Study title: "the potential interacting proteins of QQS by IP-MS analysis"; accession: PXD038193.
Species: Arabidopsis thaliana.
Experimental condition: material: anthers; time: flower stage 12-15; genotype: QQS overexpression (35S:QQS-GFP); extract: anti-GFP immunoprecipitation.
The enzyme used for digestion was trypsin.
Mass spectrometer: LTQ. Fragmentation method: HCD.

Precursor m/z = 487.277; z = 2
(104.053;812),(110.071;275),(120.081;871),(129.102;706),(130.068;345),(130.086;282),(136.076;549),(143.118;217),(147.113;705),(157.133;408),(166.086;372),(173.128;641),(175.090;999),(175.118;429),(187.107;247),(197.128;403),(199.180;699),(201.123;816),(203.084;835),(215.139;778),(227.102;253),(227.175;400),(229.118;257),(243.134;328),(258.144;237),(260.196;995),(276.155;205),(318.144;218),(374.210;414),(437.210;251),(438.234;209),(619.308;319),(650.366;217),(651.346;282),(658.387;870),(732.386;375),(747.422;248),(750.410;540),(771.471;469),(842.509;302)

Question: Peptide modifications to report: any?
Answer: No, there is none to report.

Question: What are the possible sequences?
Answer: MALGVNQLK [99%]

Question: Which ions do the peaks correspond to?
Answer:
147.113 → y1
260.196 → y2
658.387 → y6
771.471 → y7
842.509 → y8
203.084 → b2
129.102 → y1-H2O
130.086 → y1-NH3
175.090 → a2
104.053 → immonium M